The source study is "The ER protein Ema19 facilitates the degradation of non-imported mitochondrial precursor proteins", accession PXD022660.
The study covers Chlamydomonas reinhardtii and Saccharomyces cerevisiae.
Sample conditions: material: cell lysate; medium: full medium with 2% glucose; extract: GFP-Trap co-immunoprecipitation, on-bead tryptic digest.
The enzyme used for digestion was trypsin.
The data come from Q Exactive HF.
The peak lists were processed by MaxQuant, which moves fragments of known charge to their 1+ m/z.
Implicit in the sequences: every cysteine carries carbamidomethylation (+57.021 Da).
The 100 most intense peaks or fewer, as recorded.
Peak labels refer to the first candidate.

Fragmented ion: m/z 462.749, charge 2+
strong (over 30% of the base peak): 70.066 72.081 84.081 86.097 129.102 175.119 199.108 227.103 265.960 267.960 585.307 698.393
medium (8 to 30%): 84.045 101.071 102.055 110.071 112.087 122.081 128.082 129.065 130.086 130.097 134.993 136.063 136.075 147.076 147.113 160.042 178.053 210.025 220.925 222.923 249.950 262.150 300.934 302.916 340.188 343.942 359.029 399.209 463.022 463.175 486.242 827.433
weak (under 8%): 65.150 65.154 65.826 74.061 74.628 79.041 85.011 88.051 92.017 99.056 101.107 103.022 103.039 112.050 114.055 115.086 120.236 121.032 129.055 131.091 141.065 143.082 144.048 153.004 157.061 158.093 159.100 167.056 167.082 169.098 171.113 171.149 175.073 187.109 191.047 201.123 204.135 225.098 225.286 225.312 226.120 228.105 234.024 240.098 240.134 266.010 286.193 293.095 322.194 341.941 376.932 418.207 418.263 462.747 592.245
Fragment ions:
  175.119 y1 +R
  262.150 y2 +S
  399.209 y3 +H
  486.242 y4 +S
  585.307 y5 +V
  698.393 y6 +I
  827.433 y7 +E
  227.103 b2 +PE
  340.188 b3 +I
  158.093 y1-NH3
  199.108 a2
  462.747 parent^2+
  70.066 imm. P
  72.081 imm. V
  84.045 imm. E-H2O
  86.097 imm. L/I
  102.055 imm. E
  110.071 imm. H
  112.087 imm. R-NH3
  228.105 b2 iso1
Possible identities:
#1 PEIVSHSR (99%)
Modified residues: none; Formula: C39H65N13O13; Monoisotopic mass: 923.4825 Da; Protein match: Elongation factor 3A (YEF3, P16521); Species: Saccharomyces cerevisiae; Cleavage: one end was not made by the enzyme